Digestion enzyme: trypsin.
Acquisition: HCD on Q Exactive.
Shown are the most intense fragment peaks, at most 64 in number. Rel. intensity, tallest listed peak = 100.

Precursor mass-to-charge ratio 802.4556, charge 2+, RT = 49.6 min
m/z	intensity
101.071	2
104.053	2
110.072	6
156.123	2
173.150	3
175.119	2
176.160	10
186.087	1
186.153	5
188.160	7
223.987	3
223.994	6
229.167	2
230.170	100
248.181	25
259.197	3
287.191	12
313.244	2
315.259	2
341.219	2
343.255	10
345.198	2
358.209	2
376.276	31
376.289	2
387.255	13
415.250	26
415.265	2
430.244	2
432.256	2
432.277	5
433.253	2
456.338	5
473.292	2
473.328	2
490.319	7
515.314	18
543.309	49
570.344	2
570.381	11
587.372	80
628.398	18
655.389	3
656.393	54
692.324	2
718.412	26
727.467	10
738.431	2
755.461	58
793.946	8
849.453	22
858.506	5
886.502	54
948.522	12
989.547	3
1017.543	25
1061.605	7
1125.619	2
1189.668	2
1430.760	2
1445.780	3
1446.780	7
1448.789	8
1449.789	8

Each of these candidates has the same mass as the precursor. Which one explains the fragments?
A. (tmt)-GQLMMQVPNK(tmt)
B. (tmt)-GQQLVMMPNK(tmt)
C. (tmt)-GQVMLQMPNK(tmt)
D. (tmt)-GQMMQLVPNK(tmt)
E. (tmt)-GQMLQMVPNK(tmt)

Which one? B, (tmt)-GQQLVMMPNK(tmt). b and y ions that find a matching peak: 7 for A, 15 for B, 9 for C, 7 for D and 7 for E.

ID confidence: high, 99%
Fragment matches: y1 +K(tmt) 376.276 | y2 +N 490.319 | y3 +P 587.372 | y4 +M 718.412 | y5 +M 849.453 | y6 +V 948.522 | y7 +L 1061.605 | y8 +Q 1189.668 | b1 +(tmt)-G 287.191 | b2 +Q 415.250 | b3 +Q 543.309 | b4 +L 656.393 | b5 +V 755.461 | b6 +M 886.502 | b7 +M 1017.543 | y2-NH3 473.292 | y3-NH3 570.344 | b5-NH3 738.431 | a1 259.197 | a2 387.255 | a3 515.314 | a4 628.398 | a5 727.467 | a6 858.506 | a7 989.547 | precursor-NH3^2 793.946 | int QLV 341.219 | Q immonium 101.071 | M immonium 104.053 | cleaved tag 230.170